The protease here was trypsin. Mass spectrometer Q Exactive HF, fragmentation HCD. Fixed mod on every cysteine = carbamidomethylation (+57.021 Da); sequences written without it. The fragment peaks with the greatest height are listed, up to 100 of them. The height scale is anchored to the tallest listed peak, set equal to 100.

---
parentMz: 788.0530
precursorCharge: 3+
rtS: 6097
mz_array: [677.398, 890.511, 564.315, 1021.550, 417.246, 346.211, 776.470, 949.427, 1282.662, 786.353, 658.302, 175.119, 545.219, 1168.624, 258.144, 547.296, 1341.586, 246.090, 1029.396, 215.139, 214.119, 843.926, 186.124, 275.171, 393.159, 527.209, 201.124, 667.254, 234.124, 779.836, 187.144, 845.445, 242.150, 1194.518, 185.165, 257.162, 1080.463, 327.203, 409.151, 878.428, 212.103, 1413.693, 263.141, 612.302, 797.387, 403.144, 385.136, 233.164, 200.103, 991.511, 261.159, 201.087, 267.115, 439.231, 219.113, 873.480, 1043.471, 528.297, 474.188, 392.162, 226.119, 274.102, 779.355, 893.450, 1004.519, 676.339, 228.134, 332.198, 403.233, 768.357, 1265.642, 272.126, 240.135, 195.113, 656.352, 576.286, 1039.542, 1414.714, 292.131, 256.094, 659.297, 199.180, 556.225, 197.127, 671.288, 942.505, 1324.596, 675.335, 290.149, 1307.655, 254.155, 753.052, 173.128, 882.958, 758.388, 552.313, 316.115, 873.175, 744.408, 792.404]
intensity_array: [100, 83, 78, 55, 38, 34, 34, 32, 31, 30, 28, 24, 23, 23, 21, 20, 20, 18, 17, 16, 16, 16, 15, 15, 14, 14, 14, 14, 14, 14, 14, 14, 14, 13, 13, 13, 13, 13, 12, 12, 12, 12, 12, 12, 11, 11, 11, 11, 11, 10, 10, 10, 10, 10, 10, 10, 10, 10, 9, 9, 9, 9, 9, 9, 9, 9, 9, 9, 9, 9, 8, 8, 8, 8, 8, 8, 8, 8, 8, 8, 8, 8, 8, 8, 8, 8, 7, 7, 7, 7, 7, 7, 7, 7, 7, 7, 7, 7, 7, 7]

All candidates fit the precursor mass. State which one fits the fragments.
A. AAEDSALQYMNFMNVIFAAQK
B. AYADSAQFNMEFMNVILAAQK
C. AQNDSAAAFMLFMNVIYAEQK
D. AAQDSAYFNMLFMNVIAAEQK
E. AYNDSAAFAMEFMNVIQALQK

A (AAEDSALQYMNFMNVIFAAQK). A count of matched b and y ions gives 20 for A, 3 for B, 2 for C, 1 for D and 1 for E.

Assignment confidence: secure, 99%
Marked peaks:
* 275.171 = y2
* 346.211 = y3
* 417.246 = y4
* 564.315 = y5
* 677.398 = y6
* 776.470 = y7
* 890.511 = y8
* 1021.550 = y9
* 1168.624 = y10
* 1282.662 = y11
* 1413.693 = y12
* 272.126 = b3
* 474.188 = b5
* 545.219 = b6
* 658.302 = b7
* 786.353 = b8
* 949.427 = b9
* 1080.463 = b10
* 1194.518 = b11
* 1341.586 = b12
* 257.162 = y2-H2O
* 258.144 = y2-NH3
* 547.296 = y5-NH3
* 873.480 = y8-NH3
* 1004.519 = y9-NH3
* 1265.642 = y11-NH3
* 527.209 = b6-H2O
* 768.357 = b8-H2O
* 186.124 = NV-CO internal
* 200.103 = AQ internal
* 201.087 = AE internal
* 214.119 = NV internal
* 219.113 = FA internal
* 233.164 = IF-CO internal
* 242.150 = LQ internal
* 246.090 = MN internal
* 256.094 = DSA-H2O internal
* 261.159 = IF internal
* 274.102 = DSA internal
* 290.149 = FAA internal
* 292.131 = QY internal
* 316.115 = AED internal
* 327.203 = NVI internal
* 332.198 = IFA internal
* 393.159 = MNF internal
* 403.144 = AEDS internal
* 403.233 = IFAA internal
* 409.151 = YMN internal
* 556.225 = YMNF internal